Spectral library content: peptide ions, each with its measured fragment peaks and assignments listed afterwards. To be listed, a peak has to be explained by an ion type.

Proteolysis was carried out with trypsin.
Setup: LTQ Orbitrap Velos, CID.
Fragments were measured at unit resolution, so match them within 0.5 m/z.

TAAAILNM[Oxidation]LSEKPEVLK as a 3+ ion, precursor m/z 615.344
244.1 3 b3
315.1 4 b4
400.2 2 a5
410.3 3 b5-H2O
428.3 5 b5
429.3 1 b5+i
465.5 4 y8²⁺
541.4 3 b6
558.1 15 y15³⁺
652.6 20 y11²⁺
709.2 62 y12²⁺
765.7 43 y13²⁺
801.3 35 y14²⁺
836.8 100 y15²⁺
872.3 3 y16²⁺
Reliability: 99%

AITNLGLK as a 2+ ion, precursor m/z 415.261
157.1 15 a2
185.1 17 b2
260.2 1 y2
286.2 2 b3
317.2 2 y3
323.2 2 y6²⁺
406.3 100 parent-H2O²⁺
513.4 1 b5
544.4 3 y5
645.4 99 y6
646.4 5 y6+i
683.4 1 b7
Reliability: 99%

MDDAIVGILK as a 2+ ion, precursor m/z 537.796
219.1 6 a2
247.1 25 b2
260.2 9 y2
362.1 26 b3
363.2 5 b3+i
373.3 7 y3
405.2 8 a4
415.2 12 b4-H2O
430.3 39 y4
431.3 14 y4+i
433.2 30 b4
434.2 6 b4+i
472.3 9 y9²⁺
528.6 36 parent-H2O²⁺
529.4 100 y5
530.4 16 y5+i
546.2 6 b5
642.5 63 y6
643.6 12 y6+i
645.3 21 b6
646.4 8 b6+i
702.3 6 b7
713.6 28 y7
714.6 8 y7+i
815.4 12 b8
828.6 96 y8
829.6 30 y8+i
928.6 6 b9
943.6 51 y9
944.7 19 y9+i
Reliability: 99%